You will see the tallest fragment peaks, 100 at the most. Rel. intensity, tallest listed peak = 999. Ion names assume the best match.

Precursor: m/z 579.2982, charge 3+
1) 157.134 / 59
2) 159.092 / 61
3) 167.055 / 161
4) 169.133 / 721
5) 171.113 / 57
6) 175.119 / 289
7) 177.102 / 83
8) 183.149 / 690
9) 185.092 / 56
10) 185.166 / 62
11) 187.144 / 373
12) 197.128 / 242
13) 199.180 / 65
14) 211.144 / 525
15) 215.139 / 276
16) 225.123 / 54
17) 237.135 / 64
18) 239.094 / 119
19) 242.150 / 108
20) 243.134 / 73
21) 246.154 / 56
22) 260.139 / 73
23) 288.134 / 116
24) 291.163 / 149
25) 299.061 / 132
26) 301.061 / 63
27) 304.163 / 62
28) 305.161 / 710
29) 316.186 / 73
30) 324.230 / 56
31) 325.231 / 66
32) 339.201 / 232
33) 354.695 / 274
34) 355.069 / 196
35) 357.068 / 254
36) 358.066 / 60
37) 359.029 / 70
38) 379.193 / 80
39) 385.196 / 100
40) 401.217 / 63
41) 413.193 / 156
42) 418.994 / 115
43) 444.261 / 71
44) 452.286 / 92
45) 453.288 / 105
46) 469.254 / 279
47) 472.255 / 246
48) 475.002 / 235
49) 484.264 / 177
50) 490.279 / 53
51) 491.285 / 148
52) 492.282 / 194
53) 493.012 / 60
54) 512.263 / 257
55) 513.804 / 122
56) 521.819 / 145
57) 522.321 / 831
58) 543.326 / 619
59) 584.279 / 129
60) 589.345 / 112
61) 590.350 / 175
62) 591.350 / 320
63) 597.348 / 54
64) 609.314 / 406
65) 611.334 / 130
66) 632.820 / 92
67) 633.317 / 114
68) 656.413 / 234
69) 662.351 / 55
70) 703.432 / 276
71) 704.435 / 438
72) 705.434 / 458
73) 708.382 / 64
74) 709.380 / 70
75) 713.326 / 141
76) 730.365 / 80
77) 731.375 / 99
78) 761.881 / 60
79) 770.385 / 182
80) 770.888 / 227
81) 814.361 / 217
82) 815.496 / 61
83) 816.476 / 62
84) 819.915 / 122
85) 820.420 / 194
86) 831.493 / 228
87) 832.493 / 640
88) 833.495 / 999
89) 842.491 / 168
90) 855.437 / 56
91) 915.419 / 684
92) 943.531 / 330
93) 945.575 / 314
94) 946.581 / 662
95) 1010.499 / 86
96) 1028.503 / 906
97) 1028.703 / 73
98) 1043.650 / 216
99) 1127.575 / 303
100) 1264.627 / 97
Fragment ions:
mz,ion
175.119,y1
469.254,y3
584.279,y4
713.326,y5
915.419,y7
1028.503,y8
1127.575,y9
1264.627,y10
632.820,y10^2+
770.385,y13^2+
819.915,y14^2+
197.128,b2
401.217,b4
472.255,b5
609.314,b6
305.161,b6^2+
708.382,b7
354.695,b7^2+
1010.499,y8-H2O
169.133,a2
444.261,a5
304.163,internal VGF
316.186,internal LTT
413.193,internal GFAH
633.317,y10^2+ isotope
770.888,y13^2+ isotope
820.420,y14^2+ isotope
ID: PVGFAHVLTTEDFFR
Match confidence: 99%
Other possibilities: -
Matched intensity: 33%; Bonds covered: 11 of 14; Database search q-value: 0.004; Taxon: Aquifex aeolicus; Peptide ends: one end was not made by the enzyme; Residues whose order the peaks leave open: G3-F4

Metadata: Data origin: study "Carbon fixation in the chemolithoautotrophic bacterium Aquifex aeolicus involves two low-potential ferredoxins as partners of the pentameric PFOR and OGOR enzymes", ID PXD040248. Material from Aquifex aeolicus was analysed. Sample details: strain: VF5; material: cells; medium: SME mineral medium with H2/CO2 and thiosulfate; time: late exponential phase; extract: soluble fraction. The proteins had been digested by trypsin. Instrument = Q Exactive; fragmentation = HCD.